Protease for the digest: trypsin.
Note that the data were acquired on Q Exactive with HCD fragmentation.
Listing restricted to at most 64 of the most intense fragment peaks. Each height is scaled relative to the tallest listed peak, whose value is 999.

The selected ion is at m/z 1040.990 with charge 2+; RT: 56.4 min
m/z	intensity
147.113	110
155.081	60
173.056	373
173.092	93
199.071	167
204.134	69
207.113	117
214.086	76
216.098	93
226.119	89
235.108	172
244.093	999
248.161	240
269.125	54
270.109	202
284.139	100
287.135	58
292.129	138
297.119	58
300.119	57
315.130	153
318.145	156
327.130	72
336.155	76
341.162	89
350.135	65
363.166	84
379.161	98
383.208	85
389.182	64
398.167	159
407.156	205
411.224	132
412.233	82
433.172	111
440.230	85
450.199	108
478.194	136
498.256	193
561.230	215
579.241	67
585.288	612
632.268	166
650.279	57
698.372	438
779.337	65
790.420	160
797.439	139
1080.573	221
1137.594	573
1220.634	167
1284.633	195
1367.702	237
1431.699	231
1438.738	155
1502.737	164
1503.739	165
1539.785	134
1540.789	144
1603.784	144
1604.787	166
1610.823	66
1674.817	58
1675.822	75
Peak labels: 147.11 y1, 248.16 y2, 411.22 y3, 498.26 y4, 585.29 y5, 698.37 y6, 797.44 y7, 1080.57 y9, 1137.59 y10, 1284.63 y11, 1431.70 y12, 1502.74 y13, 1603.78 y14, 1674.82 y15, 173.06 b2, 244.09 b3, 407.16 b4, 478.19 b5, 579.24 b6, 650.28 b7, 1220.63 y11-CH4SO, 1367.70 y12-CH4SO, 1438.74 y13-CH4SO, 1539.79 y14-CH4SO, 1610.82 y15-CH4SO, 561.23 b6-H2O, 632.27 b7-H2O, 779.34 b8-H2O, 216.10 a3, 379.16 a4, 450.20 a5, 155.08 internal-GP, 173.09 internal-AT, 207.11 internal-AY-CO, 235.11 internal-AY, 284.14 internal-PW, 292.13 internal-GAY, 318.15 internal-YAT-H2O, 336.16 internal-YAT, 341.16 internal-GPW, 363.17 internal-GAYA, 383.21 internal-PWV, 440.23 internal-GPWV, 1503.74 y13 isotope, 1540.79 y14-CH4SO isotope, 1604.79 y14 isotope, 1675.82 y15 isotope
Suggested sequence: DGAYATAFM(ox)GPWVISSYTK
Certainty: firm, 99%
Mods: oxidation on M9 | Monoisotopic mass: 2079.9612 Da | Explained intensity: 84% | Bond coverage: 16 of 18 | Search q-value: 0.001 | Neutral mass: 2079.965 Da